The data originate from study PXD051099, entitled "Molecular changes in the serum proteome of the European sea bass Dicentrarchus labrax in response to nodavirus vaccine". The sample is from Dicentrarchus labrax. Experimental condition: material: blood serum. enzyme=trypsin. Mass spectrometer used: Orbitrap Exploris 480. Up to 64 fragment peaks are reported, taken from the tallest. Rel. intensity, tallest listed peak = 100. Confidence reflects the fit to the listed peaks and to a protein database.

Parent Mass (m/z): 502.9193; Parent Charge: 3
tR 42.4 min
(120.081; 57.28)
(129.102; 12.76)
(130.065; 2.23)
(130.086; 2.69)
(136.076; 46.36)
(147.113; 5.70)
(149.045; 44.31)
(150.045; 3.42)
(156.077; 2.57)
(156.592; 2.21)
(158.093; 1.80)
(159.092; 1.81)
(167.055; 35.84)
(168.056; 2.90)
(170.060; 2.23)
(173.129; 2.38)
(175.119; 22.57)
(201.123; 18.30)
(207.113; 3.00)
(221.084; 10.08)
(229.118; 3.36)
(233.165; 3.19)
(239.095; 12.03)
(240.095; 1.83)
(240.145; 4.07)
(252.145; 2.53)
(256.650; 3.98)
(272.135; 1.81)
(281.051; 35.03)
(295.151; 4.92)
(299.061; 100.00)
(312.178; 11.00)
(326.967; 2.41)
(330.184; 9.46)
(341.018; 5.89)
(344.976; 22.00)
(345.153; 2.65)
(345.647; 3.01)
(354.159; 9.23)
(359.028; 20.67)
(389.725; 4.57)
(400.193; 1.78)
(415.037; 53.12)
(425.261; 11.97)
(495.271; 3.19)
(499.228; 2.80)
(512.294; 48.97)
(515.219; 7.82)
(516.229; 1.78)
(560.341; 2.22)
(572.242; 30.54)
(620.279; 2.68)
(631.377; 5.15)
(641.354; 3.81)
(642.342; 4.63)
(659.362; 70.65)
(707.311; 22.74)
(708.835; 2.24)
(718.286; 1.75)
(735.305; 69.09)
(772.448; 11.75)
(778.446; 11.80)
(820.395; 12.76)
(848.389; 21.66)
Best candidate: DRQDGYIFSLHR (almost certain, 99%)
Modifications: none | Formula: C66H99N21O20 | Theoretical neutral mass: 1505.7375 Da | Share of listed intensity explained: 53% | Cleavages seen: 10 of 11 | Taxon: Dicentrarchus labrax
Peak identities: [(175.12, "y1"), (312.18, "y2"), (156.59, "y2(2+)"), (425.26, "y3"), (512.29, "y4"), (256.65, "y4(2+)"), (659.36, "y5"), (330.18, "y5(2+)"), (772.45, "y6"), (272.14, "b2"), (400.19, "b3"), (515.22, "b4"), (572.24, "b5"), (735.31, "b6"), (848.39, "b7"), (158.09, "y1-NH3"), (295.15, "y2-NH3"), (495.27, "y4-NH3"), (641.35, "y5-H2O"), (718.29, "b6-NH3"), (707.31, "a6"), (820.40, "a7"), (173.13, "internal SL-CO"), (201.12, "internal SL"), (120.08, "F immonium"), (136.08, "Y immonium")]